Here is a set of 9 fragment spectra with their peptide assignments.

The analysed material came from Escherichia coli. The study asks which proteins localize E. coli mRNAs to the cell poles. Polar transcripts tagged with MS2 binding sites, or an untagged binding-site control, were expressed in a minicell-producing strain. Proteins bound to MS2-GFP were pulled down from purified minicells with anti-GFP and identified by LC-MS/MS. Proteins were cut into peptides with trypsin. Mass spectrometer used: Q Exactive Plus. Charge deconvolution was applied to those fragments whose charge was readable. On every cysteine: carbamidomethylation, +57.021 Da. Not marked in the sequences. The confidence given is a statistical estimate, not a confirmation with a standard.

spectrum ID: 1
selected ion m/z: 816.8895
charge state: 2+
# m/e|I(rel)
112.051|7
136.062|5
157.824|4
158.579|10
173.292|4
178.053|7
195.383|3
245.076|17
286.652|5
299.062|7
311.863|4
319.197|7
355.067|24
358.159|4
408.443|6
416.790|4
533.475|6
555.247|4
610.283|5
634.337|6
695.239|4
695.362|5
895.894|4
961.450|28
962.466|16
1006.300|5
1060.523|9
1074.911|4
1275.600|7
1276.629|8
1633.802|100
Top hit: EDLGGTVDANNDITAK
How sure: highly likely
Modified residues: none; Elemental formula: C66H109N19O29; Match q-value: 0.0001
Peak annotations: y(3) +TAK = 319.197, y(9) = 961.450, y(10) +V = 1060.523, y(13) +GGT = 1275.600, b(2) +ED = 245.076, b(3) +L = 358.159, b(6)-18 = 555.247

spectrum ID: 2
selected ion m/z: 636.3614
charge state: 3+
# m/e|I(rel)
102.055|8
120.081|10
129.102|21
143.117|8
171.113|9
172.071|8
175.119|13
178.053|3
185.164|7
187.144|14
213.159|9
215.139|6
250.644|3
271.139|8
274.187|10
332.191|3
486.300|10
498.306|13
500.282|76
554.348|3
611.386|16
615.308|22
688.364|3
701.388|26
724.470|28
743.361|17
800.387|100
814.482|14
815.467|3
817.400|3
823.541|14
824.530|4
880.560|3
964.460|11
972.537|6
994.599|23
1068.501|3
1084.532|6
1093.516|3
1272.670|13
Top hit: GVNKVILVGNLGQDPEVR
How sure: almost certain
Modified residues: none; Elemental formula: C83H143N25O26; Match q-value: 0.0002
Peak annotations: y(1) +R = 175.119, y(2) +V = 274.187, y(4) +PE = 500.282, y(4)^2+ = 250.644, y(5) +D = 615.308, y(6) +Q = 743.361, y(7) +G = 800.387, y(10) +GNL = 1084.532, b(3) +GVN = 271.139, b(5) +KV = 498.306, b(6) +I = 611.386, b(7) +L = 724.470, b(8) +V = 823.541, b(9) +G = 880.560, b(10) +N = 994.599, b(11)^2+ +L = 554.348, a(2) = 129.102, LG-28 internal = 143.117, LG internal = 171.113, GN internal = 172.071, VI-28 internal = 185.164, VI internal = 213.159, imm. E = 102.055

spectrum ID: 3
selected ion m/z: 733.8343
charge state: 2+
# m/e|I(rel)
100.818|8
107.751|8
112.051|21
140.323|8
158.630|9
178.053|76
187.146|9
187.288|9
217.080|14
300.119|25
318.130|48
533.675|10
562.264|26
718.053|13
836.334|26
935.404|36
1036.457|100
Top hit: SETITVNCPTCGK
How sure: almost certain
Modified residues: only the fixed ones; Elemental formula: C58H99N17O23S2; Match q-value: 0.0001
Peak annotations: y(5) = 562.264, y(7) +NC = 836.334, y(8) +V = 935.404, y(9) +T = 1036.457, b(2) +SE = 217.080, b(3) +T = 318.130, b(3)-18 = 300.119

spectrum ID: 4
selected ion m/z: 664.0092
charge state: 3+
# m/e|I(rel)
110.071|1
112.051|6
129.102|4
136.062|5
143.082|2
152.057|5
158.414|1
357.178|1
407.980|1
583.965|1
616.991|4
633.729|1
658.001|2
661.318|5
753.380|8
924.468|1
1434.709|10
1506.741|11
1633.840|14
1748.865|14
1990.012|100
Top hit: AAVDKALSNNMTRDTLNR
How sure: highly likely
Modified residues: none; Elemental formula: C80H140N28O29S; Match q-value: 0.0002
Peak annotations: y(11)^2+ = 661.318, y(12) +L = 1434.709, y(13)^2+ +A = 753.380, y(14) +K = 1633.840, y(15) +D = 1748.865, y(16)^2+ +V = 924.468, b(2) +AA = 143.082, b(4) +VD = 357.178, precursor-18^3+ = 658.001, precursor = 1990.012

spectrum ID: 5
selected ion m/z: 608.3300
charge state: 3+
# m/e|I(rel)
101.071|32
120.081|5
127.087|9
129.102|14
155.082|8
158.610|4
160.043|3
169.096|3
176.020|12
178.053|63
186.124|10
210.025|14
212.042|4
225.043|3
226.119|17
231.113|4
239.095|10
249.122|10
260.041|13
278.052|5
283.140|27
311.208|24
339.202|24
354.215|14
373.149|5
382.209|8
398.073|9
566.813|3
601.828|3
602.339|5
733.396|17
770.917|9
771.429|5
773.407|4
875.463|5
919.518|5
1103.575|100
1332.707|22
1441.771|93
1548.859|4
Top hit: GPQVPAGLPMTEEQLKK
How sure: highly likely
Modified residues: none; Elemental formula: C80H135N21O25S; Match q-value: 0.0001
Peak annotations: y(9) = 1103.575, y(13) = 1441.771, y(14)^2+ +V = 770.917, b(2) +GP = 155.082, b(3) +Q = 283.140, b(4) +V = 382.209, y(1)-18 = 129.102, a(2) = 127.087, a(4) = 354.215, PA internal = 169.096, PQ internal = 226.119, PAGL internal = 339.202, imm. Q = 101.071

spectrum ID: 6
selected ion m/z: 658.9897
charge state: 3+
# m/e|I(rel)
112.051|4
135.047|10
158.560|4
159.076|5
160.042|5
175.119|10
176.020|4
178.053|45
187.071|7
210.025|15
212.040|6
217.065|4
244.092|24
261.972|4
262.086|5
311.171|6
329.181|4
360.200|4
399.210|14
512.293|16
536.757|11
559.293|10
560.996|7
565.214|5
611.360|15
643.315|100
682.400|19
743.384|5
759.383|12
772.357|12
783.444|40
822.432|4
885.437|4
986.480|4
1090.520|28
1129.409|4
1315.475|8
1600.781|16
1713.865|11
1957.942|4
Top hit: M[Oxidation]NIDTREITLEPADNAR
How sure: almost certain
Modified residues: oxidation on M1; Elemental formula: C80H135N25O31S; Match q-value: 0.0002
Peak annotations: y(1) +R = 175.119, y(3) +NA = 360.200, y(6) +PAD = 643.315, y(7) +E = 772.357, y(8) +L = 885.437, y(9) +T = 986.480, y(13)^2+ = 743.384, y(14) +D = 1600.781, y(15) +I = 1713.865, b(2) +M[Oxidation]N = 262.086, b(9) = 1090.520, b(3)-64 = 311.171, b(9)-18^2+ = 536.757, AD-28 internal = 159.076, AD internal = 187.071

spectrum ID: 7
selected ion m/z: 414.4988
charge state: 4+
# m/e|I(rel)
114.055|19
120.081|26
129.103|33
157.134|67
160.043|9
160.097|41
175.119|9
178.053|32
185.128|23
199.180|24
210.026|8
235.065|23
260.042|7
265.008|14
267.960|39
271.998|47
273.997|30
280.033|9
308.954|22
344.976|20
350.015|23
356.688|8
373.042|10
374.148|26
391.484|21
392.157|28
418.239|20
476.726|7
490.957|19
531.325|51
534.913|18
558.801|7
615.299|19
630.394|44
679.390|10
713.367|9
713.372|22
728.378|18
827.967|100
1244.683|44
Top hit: ALLLKEDEIVIDRK
How sure: almost certain
Modified residues: none; Elemental formula: C74H131N19O23; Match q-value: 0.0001
Peak annotations: y(3) +DRK = 418.239, y(4) +I = 531.325, y(5) +V = 630.394, y(9)^2+ = 558.801, y(10) +K = 1244.683, y(11)^2+ +L = 679.390, y(12)^3+ +L = 490.957, b(2) +AL = 185.128, y(1)-18 = 129.103, a(2) = 157.134

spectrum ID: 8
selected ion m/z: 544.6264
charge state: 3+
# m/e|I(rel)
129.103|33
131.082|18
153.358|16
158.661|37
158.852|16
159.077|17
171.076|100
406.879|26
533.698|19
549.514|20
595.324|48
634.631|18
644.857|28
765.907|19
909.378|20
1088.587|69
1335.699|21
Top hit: TGNAVILRGGKETCR
How sure: highly likely
Modified residues: only the fixed ones; Elemental formula: C66H118N24O22S; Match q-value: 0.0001
Peak annotations: y(10)^2+ = 595.324, y(11)^2+ +V = 644.857, y(14)^2+ +GNA = 765.907, b(2) +TG = 159.077, a(2) = 131.082

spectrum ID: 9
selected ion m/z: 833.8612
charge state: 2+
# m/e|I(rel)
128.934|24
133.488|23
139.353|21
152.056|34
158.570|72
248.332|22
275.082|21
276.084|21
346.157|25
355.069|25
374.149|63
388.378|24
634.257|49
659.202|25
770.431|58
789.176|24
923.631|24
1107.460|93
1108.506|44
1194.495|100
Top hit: CNVVSPGSTDTDMQR
How sure: highly likely
Modified residues: only the fixed ones; Elemental formula: C64H107N21O27S2; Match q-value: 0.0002
Peak annotations: y(10) = 1107.460, y(11) +S = 1194.495, b(2) +CN = 275.082, b(3) +V = 374.149, a(3) = 346.157